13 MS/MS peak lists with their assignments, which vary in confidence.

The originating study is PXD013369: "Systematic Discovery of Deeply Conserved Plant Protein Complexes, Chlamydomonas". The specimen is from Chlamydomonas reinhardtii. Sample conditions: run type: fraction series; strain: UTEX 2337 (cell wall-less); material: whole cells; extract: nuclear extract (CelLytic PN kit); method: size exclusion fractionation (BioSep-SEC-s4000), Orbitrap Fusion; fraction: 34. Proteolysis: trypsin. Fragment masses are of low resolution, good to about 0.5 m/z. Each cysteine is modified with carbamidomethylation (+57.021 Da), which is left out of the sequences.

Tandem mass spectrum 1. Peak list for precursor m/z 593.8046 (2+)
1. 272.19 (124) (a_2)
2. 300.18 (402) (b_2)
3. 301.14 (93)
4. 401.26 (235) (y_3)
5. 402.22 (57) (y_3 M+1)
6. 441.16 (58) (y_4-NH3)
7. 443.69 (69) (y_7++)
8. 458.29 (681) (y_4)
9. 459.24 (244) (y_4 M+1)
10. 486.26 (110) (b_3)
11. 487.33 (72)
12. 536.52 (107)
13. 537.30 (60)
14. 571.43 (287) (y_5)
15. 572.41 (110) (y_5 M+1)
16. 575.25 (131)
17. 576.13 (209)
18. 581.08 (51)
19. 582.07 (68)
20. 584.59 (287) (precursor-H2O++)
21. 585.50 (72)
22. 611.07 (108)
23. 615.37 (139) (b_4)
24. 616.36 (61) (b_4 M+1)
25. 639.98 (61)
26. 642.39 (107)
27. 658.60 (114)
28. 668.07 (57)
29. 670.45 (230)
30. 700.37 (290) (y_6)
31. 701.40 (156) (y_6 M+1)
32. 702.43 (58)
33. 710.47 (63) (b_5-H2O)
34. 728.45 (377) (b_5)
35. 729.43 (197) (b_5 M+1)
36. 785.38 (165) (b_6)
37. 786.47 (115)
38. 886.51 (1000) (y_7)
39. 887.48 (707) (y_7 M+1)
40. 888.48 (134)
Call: LWWELGPER with an M+1 precursor (prob. 0.99)
Calculated mass: 1184.5978 Da; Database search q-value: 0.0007; Residues the ladder does not order: L1-W2, P7-R9

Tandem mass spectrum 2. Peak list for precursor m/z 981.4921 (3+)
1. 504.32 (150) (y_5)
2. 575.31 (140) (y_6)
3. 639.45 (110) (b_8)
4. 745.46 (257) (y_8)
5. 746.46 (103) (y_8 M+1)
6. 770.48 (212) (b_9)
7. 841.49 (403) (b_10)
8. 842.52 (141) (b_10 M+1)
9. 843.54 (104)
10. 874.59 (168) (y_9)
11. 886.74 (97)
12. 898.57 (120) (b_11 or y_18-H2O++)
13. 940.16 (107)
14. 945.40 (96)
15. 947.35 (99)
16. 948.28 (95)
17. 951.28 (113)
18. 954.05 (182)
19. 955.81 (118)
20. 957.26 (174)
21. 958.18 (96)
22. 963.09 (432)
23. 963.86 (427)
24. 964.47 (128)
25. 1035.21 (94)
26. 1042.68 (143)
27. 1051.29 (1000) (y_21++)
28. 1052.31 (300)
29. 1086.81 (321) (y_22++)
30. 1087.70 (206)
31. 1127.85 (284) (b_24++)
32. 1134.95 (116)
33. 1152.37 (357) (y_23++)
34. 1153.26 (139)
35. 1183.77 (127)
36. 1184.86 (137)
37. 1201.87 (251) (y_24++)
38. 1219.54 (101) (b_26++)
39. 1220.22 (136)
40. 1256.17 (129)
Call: AALAAAAVMAGDDLDAADLDLLEGLAAQSAK with an M+1 precursor (prob. 0.90)
Calculated mass: 2940.4750 Da; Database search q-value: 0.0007; Residues the ladder does not order: A1-A7, G11-L22, A27-K31

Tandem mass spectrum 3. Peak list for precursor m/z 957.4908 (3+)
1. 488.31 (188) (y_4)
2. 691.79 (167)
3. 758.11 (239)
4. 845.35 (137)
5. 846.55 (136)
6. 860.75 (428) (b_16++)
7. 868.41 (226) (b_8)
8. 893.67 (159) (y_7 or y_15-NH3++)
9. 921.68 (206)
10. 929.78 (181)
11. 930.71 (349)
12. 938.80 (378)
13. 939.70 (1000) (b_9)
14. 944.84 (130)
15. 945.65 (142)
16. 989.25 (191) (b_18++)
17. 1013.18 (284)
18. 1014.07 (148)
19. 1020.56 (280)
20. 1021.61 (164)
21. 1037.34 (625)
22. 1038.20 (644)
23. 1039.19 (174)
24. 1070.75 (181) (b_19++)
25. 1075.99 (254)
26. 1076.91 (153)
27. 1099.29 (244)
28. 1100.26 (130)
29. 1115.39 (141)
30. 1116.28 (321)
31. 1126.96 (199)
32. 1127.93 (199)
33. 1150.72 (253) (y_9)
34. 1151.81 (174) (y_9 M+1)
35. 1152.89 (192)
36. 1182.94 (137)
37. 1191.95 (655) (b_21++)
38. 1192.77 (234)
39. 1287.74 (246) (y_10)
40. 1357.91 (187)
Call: RPAAEVEDAKTMIAVHWAYLEPMLK with an M+1 precursor (prob. 0.90)
Calculated mass: 2868.4666 Da; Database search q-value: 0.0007; Residues the ladder does not order: R1-D8, K10-V15, W17-A18, L20-E21, P22-K25

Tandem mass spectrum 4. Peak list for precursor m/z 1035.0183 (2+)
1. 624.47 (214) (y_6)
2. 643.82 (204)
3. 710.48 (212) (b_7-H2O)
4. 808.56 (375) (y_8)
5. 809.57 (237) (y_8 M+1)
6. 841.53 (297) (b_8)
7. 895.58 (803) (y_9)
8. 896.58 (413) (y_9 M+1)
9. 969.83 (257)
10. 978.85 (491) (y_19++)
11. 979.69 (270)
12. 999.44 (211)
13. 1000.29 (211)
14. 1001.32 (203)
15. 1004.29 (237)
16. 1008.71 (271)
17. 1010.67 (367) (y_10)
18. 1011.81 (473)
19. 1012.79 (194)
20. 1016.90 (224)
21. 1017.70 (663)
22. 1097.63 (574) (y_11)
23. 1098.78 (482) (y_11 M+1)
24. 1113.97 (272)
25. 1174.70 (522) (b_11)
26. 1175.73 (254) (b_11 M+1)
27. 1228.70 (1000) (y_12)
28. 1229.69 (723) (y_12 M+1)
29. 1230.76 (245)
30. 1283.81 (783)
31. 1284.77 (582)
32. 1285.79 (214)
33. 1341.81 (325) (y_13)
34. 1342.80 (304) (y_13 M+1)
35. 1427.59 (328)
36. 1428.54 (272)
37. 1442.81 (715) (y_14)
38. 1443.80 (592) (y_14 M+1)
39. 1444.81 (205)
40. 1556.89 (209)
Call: LPN[Deamidated]GMITIMSDSPSPVGPVR (prob. 0.65)

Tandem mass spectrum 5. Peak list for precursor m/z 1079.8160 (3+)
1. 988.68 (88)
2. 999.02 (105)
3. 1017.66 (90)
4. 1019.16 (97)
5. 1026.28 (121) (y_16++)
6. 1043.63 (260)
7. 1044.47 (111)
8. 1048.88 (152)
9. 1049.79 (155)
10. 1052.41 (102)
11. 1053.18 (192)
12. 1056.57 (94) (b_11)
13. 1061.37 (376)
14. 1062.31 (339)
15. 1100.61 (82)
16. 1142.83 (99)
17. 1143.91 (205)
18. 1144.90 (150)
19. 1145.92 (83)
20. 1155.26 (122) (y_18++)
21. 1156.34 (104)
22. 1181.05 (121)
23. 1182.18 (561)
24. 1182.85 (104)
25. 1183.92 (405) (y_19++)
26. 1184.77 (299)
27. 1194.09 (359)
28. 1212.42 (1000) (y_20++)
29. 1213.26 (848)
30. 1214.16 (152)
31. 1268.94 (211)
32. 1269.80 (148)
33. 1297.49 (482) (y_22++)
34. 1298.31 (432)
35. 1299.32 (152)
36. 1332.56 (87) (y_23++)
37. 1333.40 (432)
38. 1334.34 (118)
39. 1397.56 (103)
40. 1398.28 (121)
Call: ELAEEAGLGGEEMQDVMYLVTEYKEDMR with an M+2 precursor (prob. 0.75); alternatively ELAEEAGLGGEEMQ[Deamidated]DVMYLVTEYKEDMR with an M+1 precursor (prob. 0.15)
A deamidated peptide is hard to tell from a heavier isotope of the unmodified one.

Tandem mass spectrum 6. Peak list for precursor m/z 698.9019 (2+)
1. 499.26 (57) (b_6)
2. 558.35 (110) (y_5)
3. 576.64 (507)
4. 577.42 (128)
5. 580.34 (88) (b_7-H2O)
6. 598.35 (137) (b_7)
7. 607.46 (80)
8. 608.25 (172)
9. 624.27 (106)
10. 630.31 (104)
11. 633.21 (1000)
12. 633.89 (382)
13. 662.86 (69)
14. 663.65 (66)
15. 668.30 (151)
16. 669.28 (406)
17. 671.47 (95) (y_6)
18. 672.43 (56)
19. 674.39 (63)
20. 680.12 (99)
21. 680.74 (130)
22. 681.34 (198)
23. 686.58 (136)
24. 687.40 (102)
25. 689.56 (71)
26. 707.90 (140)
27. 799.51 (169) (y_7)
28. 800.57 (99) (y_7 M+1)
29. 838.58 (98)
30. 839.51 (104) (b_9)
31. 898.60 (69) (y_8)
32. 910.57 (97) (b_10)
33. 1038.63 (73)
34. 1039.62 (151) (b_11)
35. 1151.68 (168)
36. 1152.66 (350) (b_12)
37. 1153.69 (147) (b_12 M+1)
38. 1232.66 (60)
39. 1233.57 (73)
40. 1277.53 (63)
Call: GAALN[Deamidated]AVQIAELLL (prob. 0.90)
Calculated mass: 1395.7973 Da; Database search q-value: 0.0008; Residues the ladder does not order: G1-A6

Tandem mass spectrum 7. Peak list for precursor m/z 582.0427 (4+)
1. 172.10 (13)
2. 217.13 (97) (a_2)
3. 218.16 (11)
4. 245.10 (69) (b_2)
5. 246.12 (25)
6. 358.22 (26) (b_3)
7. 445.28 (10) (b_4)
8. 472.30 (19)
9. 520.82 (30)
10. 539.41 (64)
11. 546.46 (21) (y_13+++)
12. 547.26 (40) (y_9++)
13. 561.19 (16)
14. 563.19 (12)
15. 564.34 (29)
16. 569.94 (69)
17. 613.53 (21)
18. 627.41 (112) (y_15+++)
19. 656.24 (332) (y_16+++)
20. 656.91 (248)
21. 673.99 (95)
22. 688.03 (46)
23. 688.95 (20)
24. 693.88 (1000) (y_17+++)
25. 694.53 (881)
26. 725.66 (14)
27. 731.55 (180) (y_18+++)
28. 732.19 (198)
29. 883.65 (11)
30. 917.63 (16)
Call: MLLSIEMEHFLEQLHPEAR with an M+2 precursor (prob. 0.99)
Calculated mass: 2322.1501 Da; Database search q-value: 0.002; Residues the ladder does not order: I5-E6, M7-F10, L11-R19

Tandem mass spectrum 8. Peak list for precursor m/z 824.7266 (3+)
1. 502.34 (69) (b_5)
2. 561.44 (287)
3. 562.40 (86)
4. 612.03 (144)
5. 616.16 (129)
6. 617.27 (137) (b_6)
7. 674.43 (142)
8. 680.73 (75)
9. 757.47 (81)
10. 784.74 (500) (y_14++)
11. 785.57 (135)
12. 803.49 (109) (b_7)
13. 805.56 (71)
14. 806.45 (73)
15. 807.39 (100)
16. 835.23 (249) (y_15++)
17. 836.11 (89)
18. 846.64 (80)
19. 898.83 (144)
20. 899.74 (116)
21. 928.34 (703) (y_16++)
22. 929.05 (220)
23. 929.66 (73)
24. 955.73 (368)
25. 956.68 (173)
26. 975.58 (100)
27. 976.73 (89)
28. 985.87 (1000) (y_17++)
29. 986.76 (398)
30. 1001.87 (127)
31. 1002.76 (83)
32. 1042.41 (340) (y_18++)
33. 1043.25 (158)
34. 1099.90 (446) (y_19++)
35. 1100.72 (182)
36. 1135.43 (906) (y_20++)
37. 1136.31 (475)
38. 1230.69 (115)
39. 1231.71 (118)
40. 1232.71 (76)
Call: AMADLDWTPEFGLVDGLKDSYK with an M+1 precursor (prob. 0.90)
Calculated mass: 2470.1726 Da; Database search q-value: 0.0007; Residues the ladder does not order: A1-M2, P9-K22

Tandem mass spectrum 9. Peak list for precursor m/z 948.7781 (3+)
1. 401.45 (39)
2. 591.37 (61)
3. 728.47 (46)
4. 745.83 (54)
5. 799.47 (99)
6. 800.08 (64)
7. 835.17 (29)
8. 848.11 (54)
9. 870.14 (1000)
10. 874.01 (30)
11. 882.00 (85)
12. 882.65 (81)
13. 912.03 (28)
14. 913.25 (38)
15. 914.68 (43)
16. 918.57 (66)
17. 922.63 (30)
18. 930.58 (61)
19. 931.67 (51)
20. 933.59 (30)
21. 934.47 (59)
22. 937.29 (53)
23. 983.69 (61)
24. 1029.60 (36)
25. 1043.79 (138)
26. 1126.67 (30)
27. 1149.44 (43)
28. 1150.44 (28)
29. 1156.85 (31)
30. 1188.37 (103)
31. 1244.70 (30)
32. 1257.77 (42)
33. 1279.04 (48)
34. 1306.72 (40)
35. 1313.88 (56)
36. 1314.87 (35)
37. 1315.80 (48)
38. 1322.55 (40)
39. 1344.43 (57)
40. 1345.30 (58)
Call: no peptide assigned

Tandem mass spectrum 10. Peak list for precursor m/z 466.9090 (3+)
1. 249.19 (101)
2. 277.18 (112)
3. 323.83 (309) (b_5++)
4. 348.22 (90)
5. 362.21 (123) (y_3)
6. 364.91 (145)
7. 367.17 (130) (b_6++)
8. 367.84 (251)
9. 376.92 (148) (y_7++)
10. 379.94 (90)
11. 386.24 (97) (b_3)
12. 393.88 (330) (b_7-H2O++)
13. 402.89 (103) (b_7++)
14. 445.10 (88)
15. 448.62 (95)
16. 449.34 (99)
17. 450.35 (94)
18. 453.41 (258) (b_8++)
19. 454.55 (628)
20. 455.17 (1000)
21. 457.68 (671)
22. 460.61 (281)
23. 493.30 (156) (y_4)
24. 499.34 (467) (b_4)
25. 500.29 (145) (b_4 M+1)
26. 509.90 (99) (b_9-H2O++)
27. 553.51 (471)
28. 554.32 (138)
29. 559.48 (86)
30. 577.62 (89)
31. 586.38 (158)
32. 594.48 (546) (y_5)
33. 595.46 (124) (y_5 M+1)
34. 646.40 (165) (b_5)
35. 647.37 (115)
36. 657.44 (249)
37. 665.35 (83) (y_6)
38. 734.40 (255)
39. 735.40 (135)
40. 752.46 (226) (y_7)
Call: RTQLFSATMTNK with an M+1 precursor (prob. 0.99)
Calculated mass: 1396.7133 Da; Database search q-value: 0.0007; Residues the ladder does not order: R1-Q3, T10-K12

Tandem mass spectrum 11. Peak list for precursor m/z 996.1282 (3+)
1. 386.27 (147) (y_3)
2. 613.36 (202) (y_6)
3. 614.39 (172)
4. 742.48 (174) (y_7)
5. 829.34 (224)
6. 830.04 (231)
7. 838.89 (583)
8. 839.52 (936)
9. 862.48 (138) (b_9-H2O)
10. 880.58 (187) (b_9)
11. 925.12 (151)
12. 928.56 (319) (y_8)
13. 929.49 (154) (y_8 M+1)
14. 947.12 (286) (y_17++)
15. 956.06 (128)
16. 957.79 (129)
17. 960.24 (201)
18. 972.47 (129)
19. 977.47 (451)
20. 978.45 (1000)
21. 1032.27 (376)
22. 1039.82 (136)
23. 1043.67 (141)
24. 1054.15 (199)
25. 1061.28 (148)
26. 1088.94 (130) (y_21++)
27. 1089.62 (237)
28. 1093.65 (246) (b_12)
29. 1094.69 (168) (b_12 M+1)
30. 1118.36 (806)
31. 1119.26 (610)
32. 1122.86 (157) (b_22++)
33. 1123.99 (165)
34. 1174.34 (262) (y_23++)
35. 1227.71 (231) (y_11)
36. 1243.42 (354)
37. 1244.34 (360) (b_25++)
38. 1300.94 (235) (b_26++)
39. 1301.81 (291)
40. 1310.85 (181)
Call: AGFYTVGLAGGVETM[Oxidation]SSNPMAWEGGINPR with an M+1 precursor (prob. 0.55); alternatively AGFYTVGLAGGVETMSSNPM[Oxidation]AWEGGINPR with an M+1 precursor (prob. 0.25)
The doubt is over which residue is modified.

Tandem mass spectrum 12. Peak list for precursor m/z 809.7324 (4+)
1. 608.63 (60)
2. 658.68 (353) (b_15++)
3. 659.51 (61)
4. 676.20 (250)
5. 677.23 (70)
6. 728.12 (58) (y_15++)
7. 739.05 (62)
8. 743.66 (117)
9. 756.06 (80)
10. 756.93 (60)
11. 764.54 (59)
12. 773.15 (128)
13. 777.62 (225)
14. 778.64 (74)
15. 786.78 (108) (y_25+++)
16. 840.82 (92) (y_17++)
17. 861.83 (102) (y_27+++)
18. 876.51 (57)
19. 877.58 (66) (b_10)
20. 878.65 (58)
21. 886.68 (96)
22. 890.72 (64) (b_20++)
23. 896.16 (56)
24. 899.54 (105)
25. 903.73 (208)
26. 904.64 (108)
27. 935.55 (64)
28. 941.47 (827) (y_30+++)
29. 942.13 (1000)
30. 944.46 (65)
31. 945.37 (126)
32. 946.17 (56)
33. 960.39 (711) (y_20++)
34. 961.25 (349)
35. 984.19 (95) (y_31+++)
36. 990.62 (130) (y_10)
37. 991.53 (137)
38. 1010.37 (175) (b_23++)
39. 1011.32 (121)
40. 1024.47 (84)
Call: AAAAKPAAPKPAAAKPAAPQPAAPKPAAPKPGPKK with an M+2 precursor (prob. 0.70); alternatively AAAAKPAAPKPAAAKPAAPQ[Deamidated]PAAPKPAAPKPGPKK with an M+1 precursor (prob. 0.05)
A deamidated peptide is hard to tell from a heavier isotope of the unmodified one.

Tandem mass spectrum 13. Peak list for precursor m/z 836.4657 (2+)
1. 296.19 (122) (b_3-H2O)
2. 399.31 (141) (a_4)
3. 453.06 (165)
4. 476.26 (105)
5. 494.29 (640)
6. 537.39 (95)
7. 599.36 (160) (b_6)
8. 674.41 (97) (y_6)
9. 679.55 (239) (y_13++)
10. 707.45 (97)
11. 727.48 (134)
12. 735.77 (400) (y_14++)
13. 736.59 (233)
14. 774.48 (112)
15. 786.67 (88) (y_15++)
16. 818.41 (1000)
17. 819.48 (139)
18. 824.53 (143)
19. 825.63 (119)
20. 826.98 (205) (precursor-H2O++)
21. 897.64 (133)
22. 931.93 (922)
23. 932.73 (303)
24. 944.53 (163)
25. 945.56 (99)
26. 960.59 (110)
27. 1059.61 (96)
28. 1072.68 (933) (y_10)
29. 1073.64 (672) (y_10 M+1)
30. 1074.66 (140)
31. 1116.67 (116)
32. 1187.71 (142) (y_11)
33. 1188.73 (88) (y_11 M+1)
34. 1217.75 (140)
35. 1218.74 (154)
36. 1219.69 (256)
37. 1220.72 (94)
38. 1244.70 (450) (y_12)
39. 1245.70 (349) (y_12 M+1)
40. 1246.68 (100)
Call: VTLLGDPTTVQAEAKK with an M+1 precursor (prob. 0.90)
Calculated mass: 1669.9251 Da; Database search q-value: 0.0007; Residues the ladder does not order: P7-V10, Q11-K16